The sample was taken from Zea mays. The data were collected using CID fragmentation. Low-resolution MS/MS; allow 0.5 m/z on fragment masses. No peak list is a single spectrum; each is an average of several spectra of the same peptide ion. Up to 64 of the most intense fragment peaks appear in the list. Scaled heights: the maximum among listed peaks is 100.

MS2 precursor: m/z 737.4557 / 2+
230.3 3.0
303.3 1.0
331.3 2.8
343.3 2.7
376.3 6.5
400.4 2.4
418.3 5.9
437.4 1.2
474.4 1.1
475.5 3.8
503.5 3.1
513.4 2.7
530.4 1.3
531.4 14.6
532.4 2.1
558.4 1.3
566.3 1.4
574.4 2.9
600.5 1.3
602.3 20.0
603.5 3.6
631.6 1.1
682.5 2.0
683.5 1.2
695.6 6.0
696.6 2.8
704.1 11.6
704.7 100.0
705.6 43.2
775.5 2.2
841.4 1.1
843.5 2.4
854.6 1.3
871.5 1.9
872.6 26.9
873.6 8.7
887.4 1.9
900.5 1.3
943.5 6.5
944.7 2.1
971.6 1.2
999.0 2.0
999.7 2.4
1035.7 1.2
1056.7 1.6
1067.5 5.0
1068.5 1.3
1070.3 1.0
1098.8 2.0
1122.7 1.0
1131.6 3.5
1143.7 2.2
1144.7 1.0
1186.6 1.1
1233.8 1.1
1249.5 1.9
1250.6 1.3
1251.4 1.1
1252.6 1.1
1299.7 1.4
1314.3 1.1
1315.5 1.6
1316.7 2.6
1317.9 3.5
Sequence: (tmt)-TSLAPGSGVVK(tmt)
Probability correct: 0.99
Chemical formula: C60[13C]8H118N14[15N]2O19
Monoisotopic mass: 1472.8968 Da
Intensity explained: 35%
Cleavages seen: 9 of 10
Order not fixed by the main ion series: G6-S7
Labelled peaks: 376.3 [y1] | 475.5 [y2] | 775.5 [y6] | 872.6 [y7] | 943.5 [y8] | 1143.7 [y10] | 331.3 [b1] | 418.3 [b2] | 531.4 [b3] | 602.3 [b4] | 843.5 [b7] | 900.5 [b8] | 999.7 [b9] | 400.4 [b2-H2O] | 513.4 [b3-H2O] | 503.5 [a3] | 532.4 [b3 M+1] | 603.5 [b4 M+1] | 873.6 [y7 M+1] | 944.7 [y8 M+1] | 1144.7 [y10 M+1]